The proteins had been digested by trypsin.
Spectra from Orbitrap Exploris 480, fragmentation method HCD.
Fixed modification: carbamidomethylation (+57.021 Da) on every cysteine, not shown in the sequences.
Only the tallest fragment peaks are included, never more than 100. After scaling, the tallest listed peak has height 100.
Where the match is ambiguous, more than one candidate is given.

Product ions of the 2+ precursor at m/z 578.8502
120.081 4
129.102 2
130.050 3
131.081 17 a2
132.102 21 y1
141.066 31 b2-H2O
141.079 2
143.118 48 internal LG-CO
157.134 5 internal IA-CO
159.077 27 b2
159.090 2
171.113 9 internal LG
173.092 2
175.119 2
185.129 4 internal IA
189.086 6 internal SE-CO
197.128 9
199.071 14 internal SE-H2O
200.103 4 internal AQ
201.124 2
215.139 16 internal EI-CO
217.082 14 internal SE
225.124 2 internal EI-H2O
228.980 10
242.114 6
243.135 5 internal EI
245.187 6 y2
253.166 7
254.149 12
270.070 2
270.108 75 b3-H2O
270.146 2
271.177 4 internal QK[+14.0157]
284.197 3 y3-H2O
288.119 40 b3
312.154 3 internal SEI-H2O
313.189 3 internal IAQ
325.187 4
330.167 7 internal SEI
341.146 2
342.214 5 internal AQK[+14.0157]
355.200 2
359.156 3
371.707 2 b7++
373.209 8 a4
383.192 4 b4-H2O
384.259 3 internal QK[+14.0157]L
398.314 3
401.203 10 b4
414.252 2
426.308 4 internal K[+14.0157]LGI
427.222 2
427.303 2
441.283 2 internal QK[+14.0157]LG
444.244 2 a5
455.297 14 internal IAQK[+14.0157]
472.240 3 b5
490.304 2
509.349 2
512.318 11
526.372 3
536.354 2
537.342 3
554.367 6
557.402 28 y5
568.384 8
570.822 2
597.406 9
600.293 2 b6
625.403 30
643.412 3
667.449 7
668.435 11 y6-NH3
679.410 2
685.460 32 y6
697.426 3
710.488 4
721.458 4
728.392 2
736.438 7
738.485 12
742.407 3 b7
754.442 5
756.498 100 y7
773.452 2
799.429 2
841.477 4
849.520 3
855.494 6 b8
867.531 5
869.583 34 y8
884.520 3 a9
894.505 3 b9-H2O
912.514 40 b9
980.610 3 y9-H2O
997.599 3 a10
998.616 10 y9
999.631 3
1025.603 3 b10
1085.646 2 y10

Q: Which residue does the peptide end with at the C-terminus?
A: Leucine or isoleucine, symbol L/I.

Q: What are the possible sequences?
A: ASEIAQK[+14.0157]LGIL (very likely)

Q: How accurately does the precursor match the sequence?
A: With a calculated m/z of 578.8504, the error comes to -0.4 ppm.

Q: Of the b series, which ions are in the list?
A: b2, b3, b4, b5, b6, b7, b8, b9 and b10.

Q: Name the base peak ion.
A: m/z 756.498 is y7: the last 7 residues (AQKLGIL), charge 1+.